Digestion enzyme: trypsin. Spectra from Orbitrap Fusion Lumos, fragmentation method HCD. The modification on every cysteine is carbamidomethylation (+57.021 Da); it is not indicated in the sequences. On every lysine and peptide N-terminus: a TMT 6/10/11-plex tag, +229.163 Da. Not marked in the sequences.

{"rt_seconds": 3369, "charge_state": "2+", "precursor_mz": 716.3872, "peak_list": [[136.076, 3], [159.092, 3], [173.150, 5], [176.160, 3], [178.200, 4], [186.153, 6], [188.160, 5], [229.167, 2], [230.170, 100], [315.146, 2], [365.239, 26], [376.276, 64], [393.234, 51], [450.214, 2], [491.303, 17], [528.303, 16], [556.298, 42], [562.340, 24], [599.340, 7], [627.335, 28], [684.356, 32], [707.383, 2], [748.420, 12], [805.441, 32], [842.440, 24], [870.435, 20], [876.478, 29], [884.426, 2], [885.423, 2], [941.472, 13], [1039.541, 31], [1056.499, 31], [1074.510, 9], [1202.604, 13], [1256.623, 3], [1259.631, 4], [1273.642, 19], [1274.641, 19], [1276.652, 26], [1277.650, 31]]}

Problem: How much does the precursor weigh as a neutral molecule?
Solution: The calculation (m/z − 1.00728) × 2 returns 1430.760 Da.

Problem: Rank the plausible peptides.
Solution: YYAGWADK
Confidence in the match: firm, 99%

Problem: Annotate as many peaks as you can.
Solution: immonium Y = 136.076 | immonium W = 159.092 | tag ion = 230.170 | internal AGW = 315.146 | a1 = 365.239 | y1 = 376.276 | b1 = 393.234 | y2 = 491.303 | a2 = 528.303 | b2 = 556.298 | y3 = 562.340 | a3 = 599.340 | b3 = 627.335 | b4 = 684.356 | p-H2O^2+ = 707.383 | y4 = 748.420 | y5 = 805.441 | a5 = 842.440 | b5 = 870.435 | y6 = 876.478 | b6 = 941.472 | y7 = 1039.541 | b7 = 1056.499

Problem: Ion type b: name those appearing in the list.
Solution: b1, b2, b3, b4, b5, b6 and b7.

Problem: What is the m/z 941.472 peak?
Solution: The annotation at m/z 941.472 is b6, which stands for the first 6 residues (YYAGWA), charge 1+.

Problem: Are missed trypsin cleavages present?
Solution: The peptide contains none.